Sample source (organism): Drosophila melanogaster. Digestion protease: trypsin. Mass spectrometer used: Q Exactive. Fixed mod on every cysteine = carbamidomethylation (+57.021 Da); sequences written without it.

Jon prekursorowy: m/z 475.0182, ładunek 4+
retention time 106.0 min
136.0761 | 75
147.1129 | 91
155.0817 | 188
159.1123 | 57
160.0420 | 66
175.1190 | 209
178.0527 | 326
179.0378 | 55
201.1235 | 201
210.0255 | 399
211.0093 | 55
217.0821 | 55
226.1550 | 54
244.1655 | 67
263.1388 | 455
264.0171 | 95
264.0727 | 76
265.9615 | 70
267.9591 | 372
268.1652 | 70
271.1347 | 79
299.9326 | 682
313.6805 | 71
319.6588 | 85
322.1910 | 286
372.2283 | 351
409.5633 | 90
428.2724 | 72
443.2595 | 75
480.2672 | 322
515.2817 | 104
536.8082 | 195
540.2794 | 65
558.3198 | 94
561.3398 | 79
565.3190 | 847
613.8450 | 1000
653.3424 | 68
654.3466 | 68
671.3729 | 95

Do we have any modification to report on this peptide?
Nope.

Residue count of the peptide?
Residues: 17.

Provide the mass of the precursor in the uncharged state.
The value is 1896.044 Da, the product of (m/z − 1.00728) and 4.

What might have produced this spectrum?
KGEKDIPGLTDTTIPRR - 99%

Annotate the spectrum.
y1 at 175.1190; y3 at 428.2724; y6^2+ at 372.2283; y8^2+ at 480.2672; y9^2+ at 536.8082; y10^2+ at 565.3190; y11^2+ at 613.8450; y11^3+ at 409.5633; b4 at 443.2595; b6 at 671.3729; b5-H2O at 540.2794; b5-NH3^2+ at 271.1347; b6-NH3 at 654.3466; internal PG at 155.0817; internal TD at 217.0821; internal IPG at 268.1652

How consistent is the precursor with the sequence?
m/z calculated: 475.0180. Resulting error: +0.4 ppm.

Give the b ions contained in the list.
b4 and b6.

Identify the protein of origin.
Small ribosomal subunit protein eS6 (RpS6, P29327), residues 116 to 132 (not unique: other genes encoding it, 1).